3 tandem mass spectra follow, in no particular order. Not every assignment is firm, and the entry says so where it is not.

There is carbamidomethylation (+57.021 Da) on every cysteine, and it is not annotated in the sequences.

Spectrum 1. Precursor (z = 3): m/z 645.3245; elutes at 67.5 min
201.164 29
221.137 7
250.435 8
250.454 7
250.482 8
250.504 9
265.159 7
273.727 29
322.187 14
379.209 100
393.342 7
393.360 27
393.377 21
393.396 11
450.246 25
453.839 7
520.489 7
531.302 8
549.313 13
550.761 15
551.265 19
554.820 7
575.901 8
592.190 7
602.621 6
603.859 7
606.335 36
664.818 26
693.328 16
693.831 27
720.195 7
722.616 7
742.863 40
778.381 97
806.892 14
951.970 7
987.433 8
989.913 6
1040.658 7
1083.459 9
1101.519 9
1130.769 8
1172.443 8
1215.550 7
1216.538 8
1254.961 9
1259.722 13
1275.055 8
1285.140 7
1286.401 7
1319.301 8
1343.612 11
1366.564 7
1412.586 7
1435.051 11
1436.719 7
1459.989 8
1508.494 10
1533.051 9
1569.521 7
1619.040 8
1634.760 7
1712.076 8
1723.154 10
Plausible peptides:
* [Carbamyl]-VADYMNHLIDIGVAGFR - 70%
Annotation: y2 = 322.187, y3 = 379.209, y4 = 450.246, y5 = 549.313, y6 = 606.335, b8 = 987.433, b9++ = 550.761, b10 = 1215.550, b11++ = 664.818, b12++ = 693.328, b13++ = 742.863, b14++ = 778.381, b15++ = 806.892, b9++ M+1 = 551.265, b12++ M+1 = 693.831

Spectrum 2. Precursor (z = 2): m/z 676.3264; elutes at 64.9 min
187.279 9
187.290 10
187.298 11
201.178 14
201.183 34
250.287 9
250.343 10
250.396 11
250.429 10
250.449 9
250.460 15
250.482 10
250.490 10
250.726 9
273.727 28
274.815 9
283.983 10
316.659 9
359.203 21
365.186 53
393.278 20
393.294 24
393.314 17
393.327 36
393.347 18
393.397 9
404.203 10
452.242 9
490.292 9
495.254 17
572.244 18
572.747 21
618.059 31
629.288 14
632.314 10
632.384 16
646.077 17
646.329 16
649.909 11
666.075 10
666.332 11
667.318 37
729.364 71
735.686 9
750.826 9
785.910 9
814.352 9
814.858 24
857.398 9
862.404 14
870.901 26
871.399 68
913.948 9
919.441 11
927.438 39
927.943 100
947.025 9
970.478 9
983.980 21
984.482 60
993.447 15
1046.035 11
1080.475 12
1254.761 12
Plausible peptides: not identified

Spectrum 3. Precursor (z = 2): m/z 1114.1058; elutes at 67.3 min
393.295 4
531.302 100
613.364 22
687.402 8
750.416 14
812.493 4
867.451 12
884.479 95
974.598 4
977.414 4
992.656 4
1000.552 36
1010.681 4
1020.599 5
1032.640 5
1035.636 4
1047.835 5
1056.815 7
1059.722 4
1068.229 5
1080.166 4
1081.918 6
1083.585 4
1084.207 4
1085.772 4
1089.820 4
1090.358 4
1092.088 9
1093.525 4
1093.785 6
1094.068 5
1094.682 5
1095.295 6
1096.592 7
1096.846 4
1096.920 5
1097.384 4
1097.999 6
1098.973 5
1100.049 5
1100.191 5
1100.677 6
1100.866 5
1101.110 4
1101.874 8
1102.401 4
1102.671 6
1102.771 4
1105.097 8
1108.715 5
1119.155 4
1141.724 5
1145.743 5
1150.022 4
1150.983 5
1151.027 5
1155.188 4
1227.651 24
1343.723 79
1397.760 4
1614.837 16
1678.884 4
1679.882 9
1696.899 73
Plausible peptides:
* RLITEGVDTLEGLALDWIGR - 90%
Calculated mass: 2226.2008 Da
Error: -1.7 ppm
Protein match: Pro-epidermal growth factor (Egf, P01132)
Position in protein: 554-573
Cleavage: one end was not made by the enzyme
Annotation: y4 = 531.302, y9 = 1000.552, y12 = 1343.723, y15 = 1614.837, b5 = 613.364, b8 = 884.479, b11 = 1227.651, b13 = 1397.760, b16 = 1696.899, b8-NH3 = 867.451, b16-H2O = 1678.884, b16-NH3 = 1679.882, precursor-H2O++ = 1105.097

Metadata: The material is from Mus musculus. Cleavage enzyme: trypsin. Tandem mass spectra were obtained on LTQ Orbitrap by means of CID fragmentation.